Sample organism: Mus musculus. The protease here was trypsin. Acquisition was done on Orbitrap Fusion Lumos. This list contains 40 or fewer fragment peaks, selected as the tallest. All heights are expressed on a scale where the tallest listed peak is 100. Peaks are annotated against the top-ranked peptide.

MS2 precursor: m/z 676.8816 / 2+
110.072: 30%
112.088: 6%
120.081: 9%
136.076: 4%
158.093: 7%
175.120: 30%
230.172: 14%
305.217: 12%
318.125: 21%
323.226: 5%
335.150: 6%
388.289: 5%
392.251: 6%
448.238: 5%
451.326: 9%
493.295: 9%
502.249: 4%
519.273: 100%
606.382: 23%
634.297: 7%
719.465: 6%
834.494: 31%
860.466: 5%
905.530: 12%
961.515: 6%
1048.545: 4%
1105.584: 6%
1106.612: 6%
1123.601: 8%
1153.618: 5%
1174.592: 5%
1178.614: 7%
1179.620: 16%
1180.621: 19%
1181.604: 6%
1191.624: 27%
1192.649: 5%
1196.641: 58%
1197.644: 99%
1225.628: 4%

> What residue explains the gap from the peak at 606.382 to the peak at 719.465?
Measured gap 113.083 versus residue mass 113.084: a match to leucine or isoleucine (L/I).

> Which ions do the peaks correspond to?
imm(R-NH3) 112.088, y_1-NH3 158.093, y_1 175.120, whole tag 305.217, y_2-NH3 318.125, y_2 335.150, b_1 392.251, y_3 448.238, b_2 493.295, y_4-NH3 502.249, y_4 519.273, b_3 606.382, y_5 634.297, b_4 719.465, b_5 834.494, y_7 860.466, b_6 905.530, y_8 961.515

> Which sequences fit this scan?
(tmtpro)-STLIDALC(cam)R
Estimated probability: 99%
Competing matches: none in contention

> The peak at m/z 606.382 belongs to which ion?
Ion: b_3. m/z: 606.382. Corresponds to the first 3 residues (STL), charge 1+.

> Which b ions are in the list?
b1, b2, b3, b4, b5 and b6.

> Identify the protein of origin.
Tripeptidyl-peptidase 2 (Tpp2, Q64514), residues 1131 to 1139.